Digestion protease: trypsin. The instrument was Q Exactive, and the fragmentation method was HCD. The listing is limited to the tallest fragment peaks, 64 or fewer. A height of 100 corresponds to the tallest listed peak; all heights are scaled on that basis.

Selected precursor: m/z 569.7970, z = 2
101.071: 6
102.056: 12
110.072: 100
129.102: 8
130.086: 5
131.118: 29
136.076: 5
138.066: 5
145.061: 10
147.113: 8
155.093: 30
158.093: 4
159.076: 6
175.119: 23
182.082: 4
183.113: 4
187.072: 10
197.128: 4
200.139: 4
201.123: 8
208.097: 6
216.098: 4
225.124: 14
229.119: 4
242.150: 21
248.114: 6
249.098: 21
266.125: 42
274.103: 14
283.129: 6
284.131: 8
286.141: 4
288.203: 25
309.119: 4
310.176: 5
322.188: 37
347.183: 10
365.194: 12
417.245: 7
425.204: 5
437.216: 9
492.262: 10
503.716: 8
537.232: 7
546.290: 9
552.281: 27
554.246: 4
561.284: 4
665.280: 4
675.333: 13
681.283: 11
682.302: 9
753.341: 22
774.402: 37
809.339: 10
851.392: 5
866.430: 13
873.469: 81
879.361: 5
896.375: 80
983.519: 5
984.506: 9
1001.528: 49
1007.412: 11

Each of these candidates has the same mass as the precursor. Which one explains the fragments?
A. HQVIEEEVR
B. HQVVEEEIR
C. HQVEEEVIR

The answer is B.

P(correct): 99%
Annotated peaks: y1 (175.119); y2 (288.203); y3 (417.245); y4 (546.290); y5 (675.333); y6 (774.402); y7 (873.469); y8 (1001.528); b2 (266.125); b3 (365.194); b7 (851.392); y1-NH3 (158.093); y8-H2O (983.519); y8-NH3 (984.506); y8-H2O++ (492.262); b2-H2O (248.114); b2-NH3 (249.098); b3-H2O (347.183); precursor-NH3++ (561.284); internal VE-CO (201.123); internal VE (229.119); imm(Q) (101.071); imm(E) (102.056); imm(H) (110.072)